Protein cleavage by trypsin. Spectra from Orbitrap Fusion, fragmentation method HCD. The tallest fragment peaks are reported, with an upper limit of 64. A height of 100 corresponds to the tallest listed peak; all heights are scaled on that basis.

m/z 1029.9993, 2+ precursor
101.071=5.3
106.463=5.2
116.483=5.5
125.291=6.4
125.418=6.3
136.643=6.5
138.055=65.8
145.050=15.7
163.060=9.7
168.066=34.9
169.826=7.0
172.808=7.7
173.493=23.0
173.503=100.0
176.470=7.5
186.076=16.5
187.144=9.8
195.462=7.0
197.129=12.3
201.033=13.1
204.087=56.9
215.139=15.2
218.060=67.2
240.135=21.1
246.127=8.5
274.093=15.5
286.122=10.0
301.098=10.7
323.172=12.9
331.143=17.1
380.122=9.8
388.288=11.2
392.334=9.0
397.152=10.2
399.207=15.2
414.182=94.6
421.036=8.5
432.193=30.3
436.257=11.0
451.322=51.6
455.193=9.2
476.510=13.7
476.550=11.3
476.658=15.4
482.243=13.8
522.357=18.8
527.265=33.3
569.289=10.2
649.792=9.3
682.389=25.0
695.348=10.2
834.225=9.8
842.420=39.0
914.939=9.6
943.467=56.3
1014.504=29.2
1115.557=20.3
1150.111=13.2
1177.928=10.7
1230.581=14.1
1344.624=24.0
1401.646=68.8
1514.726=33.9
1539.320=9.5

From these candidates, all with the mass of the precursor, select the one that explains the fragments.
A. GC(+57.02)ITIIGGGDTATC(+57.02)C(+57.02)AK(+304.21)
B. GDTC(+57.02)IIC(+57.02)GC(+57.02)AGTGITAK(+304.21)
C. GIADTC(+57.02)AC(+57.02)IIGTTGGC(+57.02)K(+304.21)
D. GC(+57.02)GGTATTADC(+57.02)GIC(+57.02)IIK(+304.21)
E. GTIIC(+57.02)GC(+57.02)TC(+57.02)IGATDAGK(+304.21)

A. How many b and y ions does each candidate match? 14 for A, 2 for B, 1 for C, 2 for D and 2 for E.

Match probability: 99%
Labelled peaks: 414.182 [b4-H2O] | 1401.646 [y11] | 218.060 [b2] | 943.467 [y5] | 451.322 [y1] | 842.420 [y4] | 1514.726 [y12] | 527.265 [b5-H2O] | 432.193 [b4] | 1014.504 [y6] | 682.389 [y3] | 1344.624 [y10] | 1115.557 [y7] | 522.357 [y2] | 331.143 [b3] | 215.139 [int. IT] | 1230.581 [y8] | 197.129 [int. IT-H2O] | 187.144 [int. IT-CO]